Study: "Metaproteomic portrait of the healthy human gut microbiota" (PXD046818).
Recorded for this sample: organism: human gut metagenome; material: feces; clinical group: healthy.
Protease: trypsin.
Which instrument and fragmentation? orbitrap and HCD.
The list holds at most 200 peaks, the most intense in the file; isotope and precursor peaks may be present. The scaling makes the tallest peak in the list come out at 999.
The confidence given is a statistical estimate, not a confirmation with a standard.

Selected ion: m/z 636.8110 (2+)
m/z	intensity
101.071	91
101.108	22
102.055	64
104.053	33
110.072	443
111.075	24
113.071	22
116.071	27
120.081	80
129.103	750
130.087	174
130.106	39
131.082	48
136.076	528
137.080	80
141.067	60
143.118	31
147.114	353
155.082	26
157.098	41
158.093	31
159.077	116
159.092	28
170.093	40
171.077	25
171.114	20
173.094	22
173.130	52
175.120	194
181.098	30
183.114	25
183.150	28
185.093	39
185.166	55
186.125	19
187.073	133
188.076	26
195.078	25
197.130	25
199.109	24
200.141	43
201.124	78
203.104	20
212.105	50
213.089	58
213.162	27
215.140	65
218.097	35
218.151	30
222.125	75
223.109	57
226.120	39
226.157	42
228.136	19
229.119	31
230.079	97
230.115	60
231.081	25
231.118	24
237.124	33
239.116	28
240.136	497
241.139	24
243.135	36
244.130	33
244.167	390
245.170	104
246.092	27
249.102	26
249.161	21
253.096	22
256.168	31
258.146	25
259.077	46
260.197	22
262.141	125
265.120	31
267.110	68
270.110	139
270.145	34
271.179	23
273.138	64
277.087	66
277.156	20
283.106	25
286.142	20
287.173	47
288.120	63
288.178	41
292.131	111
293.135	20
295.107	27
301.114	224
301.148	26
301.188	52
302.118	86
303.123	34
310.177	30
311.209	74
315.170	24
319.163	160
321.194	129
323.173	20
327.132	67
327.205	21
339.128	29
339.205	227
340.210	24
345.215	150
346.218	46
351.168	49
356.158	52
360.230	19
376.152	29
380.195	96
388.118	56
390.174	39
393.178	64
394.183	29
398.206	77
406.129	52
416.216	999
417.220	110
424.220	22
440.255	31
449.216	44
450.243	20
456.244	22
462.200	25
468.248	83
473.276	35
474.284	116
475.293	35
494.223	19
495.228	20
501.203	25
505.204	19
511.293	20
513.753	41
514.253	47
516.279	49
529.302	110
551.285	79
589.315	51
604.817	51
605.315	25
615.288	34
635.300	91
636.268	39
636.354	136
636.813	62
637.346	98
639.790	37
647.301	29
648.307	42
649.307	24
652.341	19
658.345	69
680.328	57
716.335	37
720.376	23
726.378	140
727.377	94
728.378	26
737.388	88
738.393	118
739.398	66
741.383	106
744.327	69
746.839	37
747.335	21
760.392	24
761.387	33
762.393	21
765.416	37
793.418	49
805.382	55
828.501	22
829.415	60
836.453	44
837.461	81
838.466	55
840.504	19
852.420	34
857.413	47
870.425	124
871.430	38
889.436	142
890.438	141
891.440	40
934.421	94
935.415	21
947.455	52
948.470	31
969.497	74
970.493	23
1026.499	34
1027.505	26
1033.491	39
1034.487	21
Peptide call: (-17.03)-QKVEM(+15.99)ELPGDK (0.99)
Mods: cyclisation to pyroglutamate on the N-terminus and oxidation on M5 | Formula: C54H89N13O20S | Calculated monoisotopic mass: 1271.6068 Da | Intensity explained: 41% | Backbone bonds with an ion: 9 of 10 | Residues whose order the peaks leave open: Q1-K2
Labelled peaks:
ion	m/z
y_1	147.114
y_2	262.141
y_3	319.163
y_4	416.216
y_5	529.302
y_6	658.345
y_7	805.382
y_8	934.421
y_9	1033.491
b_2	240.136
b_3	339.205
b_4	468.248
b_5	615.288
b_6	744.327
b_7	857.413
y_1-H2O	129.103
y_1-NH3	130.087
y_2-H2O	244.130
y_4-H2O	398.206
y_5-H2O	511.293
y_7-CH4SO	741.383
y_8-CH4SO	870.425
y_9-CH4SO	969.497
b_2-H2O	222.125
b_2-NH3	223.109
b_3-H2O	321.194
b_5-CH4SO	551.285
b_6-CH4SO	680.328
b_7-CH4SO	793.418
a_3	311.209
a_4	440.255
a_6	716.335
a_7	829.415
parent-CH4SO^2+	604.817
parent^2+	636.813
internal-PGD	270.110
internal-EM(+15.99)E-H2O	388.118
internal-M(+15.99)EL	390.174
internal-EM(+15.99)E	406.129
imm(Q)	101.071
imm(K)	101.108
imm(E)	102.055
imm(M)	104.053
y_1-H2O isotope	130.106
b_2 isotope	241.139
b_3 isotope	340.210
y_4 isotope	417.220
parent-CH4SO^2+ isotope	605.315
y_8-CH4SO isotope	871.430
y_9-CH4SO isotope	970.493
y_9 isotope	1034.487